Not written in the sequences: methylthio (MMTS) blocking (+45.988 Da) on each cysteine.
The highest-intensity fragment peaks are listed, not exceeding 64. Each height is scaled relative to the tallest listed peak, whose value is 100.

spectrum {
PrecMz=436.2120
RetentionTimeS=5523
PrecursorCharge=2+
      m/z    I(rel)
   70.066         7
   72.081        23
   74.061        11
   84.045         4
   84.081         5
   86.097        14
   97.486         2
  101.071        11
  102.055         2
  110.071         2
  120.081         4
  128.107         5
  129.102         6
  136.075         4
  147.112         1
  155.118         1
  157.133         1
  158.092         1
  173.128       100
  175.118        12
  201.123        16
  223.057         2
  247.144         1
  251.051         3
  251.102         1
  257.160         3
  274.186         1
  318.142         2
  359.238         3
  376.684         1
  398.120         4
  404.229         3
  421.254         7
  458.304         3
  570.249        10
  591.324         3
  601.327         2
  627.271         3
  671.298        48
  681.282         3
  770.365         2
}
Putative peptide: TVTCFVR
Certainty: 99%
PTMs: only the fixed ones
Share of listed intensity explained: 75%
Backbone bonds with an ion: 6 of 6
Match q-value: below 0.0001
Protein match: T-complex protein 1 subunit epsilon (CCT5, P40413)
Measured neutral mass: 870.409 Da
Labelled peaks:
imm V	72.081
a1	74.061
imm F	120.081
y1-NH3	158.092
a2	173.128
y1	175.118
b2	201.123
internal TC-CO	223.057
internal FV	247.144
internal TC	251.051
y2-NH3	257.160
y2	274.186
y6-H2O²⁺	376.684
internal TCF	398.120
y3-NH3	404.229
y3	421.254
y4	570.249
y5	671.298
y6	770.365

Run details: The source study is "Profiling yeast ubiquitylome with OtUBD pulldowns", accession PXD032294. Organism(s): Saccharomyces cerevisiae. Sample conditions: material: whole cell lysate, affinity pulldown eluate; medium: YPD; time: mid-exponential phase. The peptides come from proteins digested with trypsin. Mass spectrometer: Q Exactive.